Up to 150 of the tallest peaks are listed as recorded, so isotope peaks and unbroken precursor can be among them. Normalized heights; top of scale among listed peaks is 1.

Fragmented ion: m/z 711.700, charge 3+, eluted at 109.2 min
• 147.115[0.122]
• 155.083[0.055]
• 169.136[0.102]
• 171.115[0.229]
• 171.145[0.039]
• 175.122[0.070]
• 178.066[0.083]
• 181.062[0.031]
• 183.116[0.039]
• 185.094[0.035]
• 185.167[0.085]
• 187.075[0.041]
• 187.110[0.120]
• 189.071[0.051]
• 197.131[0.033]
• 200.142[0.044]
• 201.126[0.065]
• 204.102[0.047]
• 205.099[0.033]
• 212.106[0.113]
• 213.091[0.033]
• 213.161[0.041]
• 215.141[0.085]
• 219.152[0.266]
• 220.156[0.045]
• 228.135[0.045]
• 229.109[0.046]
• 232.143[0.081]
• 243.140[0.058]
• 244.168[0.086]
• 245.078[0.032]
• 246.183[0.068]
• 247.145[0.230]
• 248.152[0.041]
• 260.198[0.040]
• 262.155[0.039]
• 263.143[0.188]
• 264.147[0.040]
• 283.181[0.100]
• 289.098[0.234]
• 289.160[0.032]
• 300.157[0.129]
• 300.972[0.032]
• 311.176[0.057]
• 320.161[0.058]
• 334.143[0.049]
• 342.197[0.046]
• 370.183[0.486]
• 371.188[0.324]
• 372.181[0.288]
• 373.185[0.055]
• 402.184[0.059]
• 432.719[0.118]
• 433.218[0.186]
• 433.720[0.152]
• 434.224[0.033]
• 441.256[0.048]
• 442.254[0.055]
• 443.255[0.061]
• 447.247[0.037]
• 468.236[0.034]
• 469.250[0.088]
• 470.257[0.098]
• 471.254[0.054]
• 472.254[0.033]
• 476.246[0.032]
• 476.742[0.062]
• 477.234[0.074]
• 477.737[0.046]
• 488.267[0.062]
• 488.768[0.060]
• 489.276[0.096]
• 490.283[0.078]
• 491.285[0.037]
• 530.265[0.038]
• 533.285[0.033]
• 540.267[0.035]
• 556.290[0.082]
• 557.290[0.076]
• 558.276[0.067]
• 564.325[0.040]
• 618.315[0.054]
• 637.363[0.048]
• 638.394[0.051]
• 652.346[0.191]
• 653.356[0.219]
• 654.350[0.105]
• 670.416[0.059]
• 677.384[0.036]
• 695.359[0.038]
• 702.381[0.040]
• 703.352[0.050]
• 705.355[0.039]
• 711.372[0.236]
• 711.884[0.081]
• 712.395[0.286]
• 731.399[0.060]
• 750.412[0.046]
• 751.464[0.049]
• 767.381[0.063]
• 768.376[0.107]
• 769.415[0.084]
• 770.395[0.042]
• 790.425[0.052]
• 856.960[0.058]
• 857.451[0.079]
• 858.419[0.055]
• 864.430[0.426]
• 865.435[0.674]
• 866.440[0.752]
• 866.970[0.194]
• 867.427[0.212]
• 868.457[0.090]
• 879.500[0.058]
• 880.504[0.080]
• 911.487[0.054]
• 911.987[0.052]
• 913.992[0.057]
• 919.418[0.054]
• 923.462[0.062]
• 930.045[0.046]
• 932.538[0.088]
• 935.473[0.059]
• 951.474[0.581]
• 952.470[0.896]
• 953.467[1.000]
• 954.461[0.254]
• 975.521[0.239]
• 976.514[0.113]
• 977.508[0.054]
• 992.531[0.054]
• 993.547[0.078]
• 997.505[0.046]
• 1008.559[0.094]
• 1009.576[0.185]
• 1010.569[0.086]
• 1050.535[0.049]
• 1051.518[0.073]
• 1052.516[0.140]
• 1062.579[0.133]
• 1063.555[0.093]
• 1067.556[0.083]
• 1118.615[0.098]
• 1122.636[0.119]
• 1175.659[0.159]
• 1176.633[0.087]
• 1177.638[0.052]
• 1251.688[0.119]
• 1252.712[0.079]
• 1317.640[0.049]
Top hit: C(+57.02)QLPGLFSYAQHIASIDGR
ID confidence: near certain, 99%
Formula: C94H145N27O28S | Matched intensity: 14% | Bonds covered: 9 of 18 | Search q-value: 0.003 | Protein match: Mitochondrial carrier homolog 2 (MTCH2, Q9Y6C9) | Taxon: Homo sapiens | Cleavage: one end was not made by the enzyme | Residues the ladder does not order: C1-Q2, P4-F7, S8-Y9, A10-Q11, A14-D17
Marked peaks: 175.122 (y_1); 232.143 (y_2); 618.315 (y_6); 731.399 (y_7); 868.457 (y_8); 1067.556 (y_10); 1317.640 (y_12); 866.440 (y_16²⁺); 289.098 (b_2); 402.184 (b_3); 951.474 (b_17²⁺); 530.265 (y_5-NH3); 1050.535 (y_10-NH3); 857.451 (y_16-H2O²⁺); 913.992 (y_17-H2O²⁺)

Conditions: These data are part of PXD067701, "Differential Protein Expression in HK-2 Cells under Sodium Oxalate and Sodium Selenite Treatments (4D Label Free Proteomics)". The sample comes from Homo sapiens. Conditions of this sample: strain: HK-2; material: cells; treatment: sodium oxalate. Protein digestion was performed with trypsin. Mass spectrometer: Q Exactive. Fragmentation method: HCD.